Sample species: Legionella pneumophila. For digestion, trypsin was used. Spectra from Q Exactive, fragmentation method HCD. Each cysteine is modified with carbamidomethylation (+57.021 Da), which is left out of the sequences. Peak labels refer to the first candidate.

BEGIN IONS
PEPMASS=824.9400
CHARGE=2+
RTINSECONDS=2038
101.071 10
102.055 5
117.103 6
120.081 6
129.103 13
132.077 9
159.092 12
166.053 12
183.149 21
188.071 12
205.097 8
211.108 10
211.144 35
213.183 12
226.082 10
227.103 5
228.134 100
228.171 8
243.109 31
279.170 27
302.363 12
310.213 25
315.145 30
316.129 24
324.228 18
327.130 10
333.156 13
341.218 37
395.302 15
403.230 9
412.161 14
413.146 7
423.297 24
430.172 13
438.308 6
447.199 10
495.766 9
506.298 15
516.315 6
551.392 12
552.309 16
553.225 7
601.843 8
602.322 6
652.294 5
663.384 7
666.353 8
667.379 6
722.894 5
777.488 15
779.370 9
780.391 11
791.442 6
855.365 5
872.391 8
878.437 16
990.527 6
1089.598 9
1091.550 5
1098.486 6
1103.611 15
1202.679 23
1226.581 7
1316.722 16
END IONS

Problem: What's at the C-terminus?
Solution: W = tryptophan.

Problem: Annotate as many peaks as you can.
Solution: y1 +W at 205.097, y2 +Q at 333.156, y3 +N at 447.199, y7 at 872.391, y9 +PE at 1098.486, y10 +K at 1226.581, b2 +IP at 211.144, b3 +L at 324.228, b4 +V at 423.297, b5 +K at 551.392, b7 +PE at 777.488, b10 +PND at 1103.611, b10^2 at 552.309, b11 +V at 1202.679, b11^2 at 601.843, b12 +N at 1316.722, b13^2 +Q at 722.894, y2-H2O at 315.145, y2-NH3 at 316.129, y3-NH3 at 430.172, y7-NH3 at 855.365, a2 at 183.149, a4 at 395.302, int. PLV at 310.213, int. PND at 327.130, int. PLVK at 438.308, int. PEPND at 553.225, int. PEPNDV at 652.294, immonium Q at 101.071, immonium E at 102.055, immonium W at 159.092

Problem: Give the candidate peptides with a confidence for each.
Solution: IPLVKPEPNDVNQW
Match confidence: 0.99

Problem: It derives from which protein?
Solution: TolC family outer membrane protein (JBK99_12875, A0A378KD96), residues 225 to 238 (shared; other genes: 4).

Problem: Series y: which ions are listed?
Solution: y1, y2, y3, y7, y9 and y10.

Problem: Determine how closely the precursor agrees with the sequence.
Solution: The m/z calculates to 824.9383, so the error is +2.1 ppm.

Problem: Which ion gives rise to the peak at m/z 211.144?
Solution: The identity of the m/z 211.144 peak is b2: the first 2 residues (IP), charge 1+.